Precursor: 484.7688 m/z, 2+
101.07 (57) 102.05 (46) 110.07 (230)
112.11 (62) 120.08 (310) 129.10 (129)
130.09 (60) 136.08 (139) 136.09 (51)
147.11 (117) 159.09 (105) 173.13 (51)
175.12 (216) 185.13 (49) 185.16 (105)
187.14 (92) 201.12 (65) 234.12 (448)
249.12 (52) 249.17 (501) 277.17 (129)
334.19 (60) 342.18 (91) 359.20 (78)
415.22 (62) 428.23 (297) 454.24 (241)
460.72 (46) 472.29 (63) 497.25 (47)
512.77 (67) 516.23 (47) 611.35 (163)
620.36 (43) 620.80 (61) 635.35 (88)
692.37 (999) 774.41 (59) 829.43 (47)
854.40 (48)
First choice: [Delta:H(2)C(2)]-LHGYLPSR [highly likely]
Mods: an acetaldehyde adduct on the N-terminus
Mass error: -0.9 ppm
Matched intensity: 50%
Backbone bonds with an ion: 6 of 7
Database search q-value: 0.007
Precursor neutral mass: 967.523 Da
Order not fixed by the main ion series: P6-S7
Peak annotations:
  110.07 H immonium
  112.11 a1
  136.08 Y immonium
  175.12 y1
  249.17 a2
  277.17 b2
  334.19 b3
  342.18 y3-NH3
  359.20 y3
  415.22 y7^2+
  472.29 y4
  497.25 b4
  635.35 y5
  692.37 y6
  829.43 y7

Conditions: The peptides result from digestion with trypsin. Precursors were fragmented using HCD; instrument: Orbitrap Exploris 480.